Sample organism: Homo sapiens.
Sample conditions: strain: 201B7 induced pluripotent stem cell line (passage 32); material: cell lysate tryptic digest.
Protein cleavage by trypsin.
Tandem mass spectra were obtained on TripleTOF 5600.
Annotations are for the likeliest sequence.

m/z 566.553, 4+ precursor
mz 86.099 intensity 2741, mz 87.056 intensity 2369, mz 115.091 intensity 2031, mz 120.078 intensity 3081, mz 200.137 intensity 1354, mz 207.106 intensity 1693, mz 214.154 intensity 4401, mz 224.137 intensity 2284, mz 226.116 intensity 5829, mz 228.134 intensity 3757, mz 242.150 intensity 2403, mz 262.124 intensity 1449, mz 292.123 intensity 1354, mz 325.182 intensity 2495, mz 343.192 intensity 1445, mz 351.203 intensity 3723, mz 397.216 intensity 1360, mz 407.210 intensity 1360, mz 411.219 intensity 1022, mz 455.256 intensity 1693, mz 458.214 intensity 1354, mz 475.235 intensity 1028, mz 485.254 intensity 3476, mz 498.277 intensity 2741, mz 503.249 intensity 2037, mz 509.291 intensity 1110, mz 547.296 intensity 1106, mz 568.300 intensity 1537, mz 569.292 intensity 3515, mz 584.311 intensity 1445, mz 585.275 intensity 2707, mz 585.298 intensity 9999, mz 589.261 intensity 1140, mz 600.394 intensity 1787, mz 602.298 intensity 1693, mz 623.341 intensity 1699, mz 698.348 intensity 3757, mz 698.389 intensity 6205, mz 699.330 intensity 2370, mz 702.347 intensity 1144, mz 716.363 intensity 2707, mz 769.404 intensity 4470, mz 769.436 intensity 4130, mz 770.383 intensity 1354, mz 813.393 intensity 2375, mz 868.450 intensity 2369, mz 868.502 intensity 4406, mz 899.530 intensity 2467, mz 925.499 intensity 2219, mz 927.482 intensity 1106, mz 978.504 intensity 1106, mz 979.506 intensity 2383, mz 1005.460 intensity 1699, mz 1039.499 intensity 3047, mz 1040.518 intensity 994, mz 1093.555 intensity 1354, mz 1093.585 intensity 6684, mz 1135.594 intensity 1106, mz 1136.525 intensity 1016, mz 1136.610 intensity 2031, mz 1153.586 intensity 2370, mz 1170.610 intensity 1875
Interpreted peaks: 351.203: y3 +GFK, 498.277: y4 +F, 585.298: y5 +S, 698.389: y6 +L, 769.436: y7 +A, 868.502: y8 +V, 1093.585: y10 +PQ, 547.296: y10 2+, 242.150: b2 +QI, 716.363: b6, 1170.610: b10, 979.506: y9-NH3, 224.137: b2-H2O, 485.254: b4-H2O, 584.311: b5-H2O, 813.393: b7-NH3, 925.499: b8-H2O, 1040.518: b9-NH3, 1153.586: b10-NH3, 214.154: a2, 200.137: internal-NL-CO, 226.116: internal-PQ, 228.134: internal-NL, 86.099: imm(L/I), 87.056: imm(N), 120.078: imm(F)
Rank 1: QIFNVNNLNLPQVALSFGFK
ID confidence: high, 90%
PTMs: none
Formula: C106H163N27O28
Calculated mass: 2262.2161 Da
Explained intensity: 57%
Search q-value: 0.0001
Source protein: ATP-dependent RNA helicase DDX18 (DDX18, Q9NVP1)
Residues: 597-616
Protein's organism: Homo sapiens
Precursor neutral mass: 2262.183 Da
Order taken from the database: Q1-I2, F3-N6, N7-L10, P11-Q12, G18-K20